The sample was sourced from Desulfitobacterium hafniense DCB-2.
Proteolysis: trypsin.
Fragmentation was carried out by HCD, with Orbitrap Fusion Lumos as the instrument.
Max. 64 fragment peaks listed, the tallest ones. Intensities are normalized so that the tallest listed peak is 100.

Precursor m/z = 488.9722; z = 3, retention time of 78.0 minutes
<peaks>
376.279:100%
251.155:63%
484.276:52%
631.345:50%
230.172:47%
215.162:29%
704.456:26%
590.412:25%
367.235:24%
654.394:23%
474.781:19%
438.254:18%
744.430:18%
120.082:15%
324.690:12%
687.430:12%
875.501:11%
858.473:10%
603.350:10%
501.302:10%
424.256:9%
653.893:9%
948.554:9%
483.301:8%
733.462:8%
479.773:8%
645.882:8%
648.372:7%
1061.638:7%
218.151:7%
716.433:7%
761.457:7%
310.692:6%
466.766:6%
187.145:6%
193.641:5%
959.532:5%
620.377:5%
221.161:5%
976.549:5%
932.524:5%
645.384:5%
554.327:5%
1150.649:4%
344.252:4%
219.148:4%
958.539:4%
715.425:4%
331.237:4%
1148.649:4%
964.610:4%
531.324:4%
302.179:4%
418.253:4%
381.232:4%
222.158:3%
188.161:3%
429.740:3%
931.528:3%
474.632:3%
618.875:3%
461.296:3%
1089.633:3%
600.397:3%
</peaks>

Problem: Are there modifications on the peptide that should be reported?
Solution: Yes, this peptide carries a TMT 6/10/11-plex tag on the N-terminus and a TMT 6/10/11-plex tag on K8.

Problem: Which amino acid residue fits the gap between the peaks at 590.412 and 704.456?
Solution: Here the gap is 114.044, a match for asparagine (N) with its residue mass of 114.043.

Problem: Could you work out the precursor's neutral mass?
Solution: 1463.895 Da. Working: subtract the proton mass 1.00728 from the m/z, then multiply by 3.

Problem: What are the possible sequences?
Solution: (+229.16)-RDFINTLK(+229.16), probability 99%

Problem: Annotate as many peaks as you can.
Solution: 120.082 is F immonium, 193.641 is b1^2+, 230.172 is cleaved tag, 251.155 is b2^2+, 324.690 is b3^2+, 376.279 is y1, 381.232 is b4^2+, 429.740 is b5-NH3^2+, 438.254 is b5^2+, 479.773 is b6-H2O^2+, 483.301 is parent-NH3^3+, 484.276 is b2-NH3, 501.302 is b2, 590.412 is y3, 620.377 is a3, 631.345 is b3-NH3, 648.372 is b3, 687.430 is y4-NH3, 704.456 is y4, 733.462 is a4, 744.430 is b4-NH3, 761.457 is b4, 858.473 is b5-NH3, 875.501 is b5, 948.554 is a6, 958.539 is b6-H2O, 959.532 is b6-NH3, 964.610 is y6, 976.549 is b6, 1061.638 is y7-H2O, 1089.633 is b7

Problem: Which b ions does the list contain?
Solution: b1, b2, b3, b4, b5, b6 and b7.

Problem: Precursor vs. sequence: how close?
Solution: Calculated m/z 488.9695 implies an error of +5.6 ppm.